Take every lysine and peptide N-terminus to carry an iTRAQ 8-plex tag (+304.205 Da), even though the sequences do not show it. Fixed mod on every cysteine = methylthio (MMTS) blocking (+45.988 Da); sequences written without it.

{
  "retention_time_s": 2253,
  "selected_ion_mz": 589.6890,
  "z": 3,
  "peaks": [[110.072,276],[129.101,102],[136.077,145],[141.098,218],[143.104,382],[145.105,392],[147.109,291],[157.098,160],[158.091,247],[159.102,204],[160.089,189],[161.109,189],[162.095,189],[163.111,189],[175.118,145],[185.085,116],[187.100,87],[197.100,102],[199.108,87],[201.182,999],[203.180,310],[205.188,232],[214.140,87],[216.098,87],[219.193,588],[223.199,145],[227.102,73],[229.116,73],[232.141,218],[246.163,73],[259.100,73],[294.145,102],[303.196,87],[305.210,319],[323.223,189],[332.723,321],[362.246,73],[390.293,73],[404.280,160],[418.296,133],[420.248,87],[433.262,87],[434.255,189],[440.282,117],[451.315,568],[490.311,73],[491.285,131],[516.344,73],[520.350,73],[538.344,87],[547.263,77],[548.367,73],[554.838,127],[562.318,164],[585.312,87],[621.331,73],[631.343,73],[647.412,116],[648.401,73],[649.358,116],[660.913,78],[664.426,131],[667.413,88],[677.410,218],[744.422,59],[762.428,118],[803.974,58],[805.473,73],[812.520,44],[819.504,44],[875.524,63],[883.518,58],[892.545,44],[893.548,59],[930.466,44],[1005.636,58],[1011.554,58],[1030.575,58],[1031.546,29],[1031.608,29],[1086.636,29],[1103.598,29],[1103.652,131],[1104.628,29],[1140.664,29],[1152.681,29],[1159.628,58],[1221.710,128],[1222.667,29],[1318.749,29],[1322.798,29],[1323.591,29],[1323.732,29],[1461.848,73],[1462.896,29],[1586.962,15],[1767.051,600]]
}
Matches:
1) EGASILLDGRK: 0.99
Mods: only the fixed ones
Formula: C63[13C]14H135N21[15N]2O23
Calculated mass: 1766.0512 Da
Precursor mass error: -3.4 ppm
Matched intensity: 23%
Bond coverage: 8 of 10
From protein: Methylmalonate-semialdehyde/malonate-semialdehyde dehydrogenase [acylating], mitochondrial (ALDH6A1, Q02252)
Position in protein: 377-387
Species: Homo sapiens
Order not shown by the fragments: L7-D8, G9-R10
Explained peaks: 305.210 (whole tag) | 332.723 (y3++) | 434.255 (b1) | 451.315 (y1) | 491.285 (b2) | 562.318 (b3) | 631.343 (b4-H2O) | 647.412 (y3-NH3) | 649.358 (b4) | 667.413 (y10++) | 744.422 (b5-H2O) | 762.428 (b5) | 875.524 (b6) | 892.545 (y5) | 1005.636 (y6) | 1767.051 (precursor)

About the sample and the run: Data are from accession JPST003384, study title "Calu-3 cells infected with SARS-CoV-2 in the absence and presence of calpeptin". organism=Homo sapiens. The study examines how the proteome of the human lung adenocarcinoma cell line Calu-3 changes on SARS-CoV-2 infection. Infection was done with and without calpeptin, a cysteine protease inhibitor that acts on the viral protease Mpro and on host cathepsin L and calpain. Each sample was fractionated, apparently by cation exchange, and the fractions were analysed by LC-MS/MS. Experimental condition: strain: Calu-3; material: cells. Enzyme: trypsin. Mass spectrometer: TripleTOF 5600.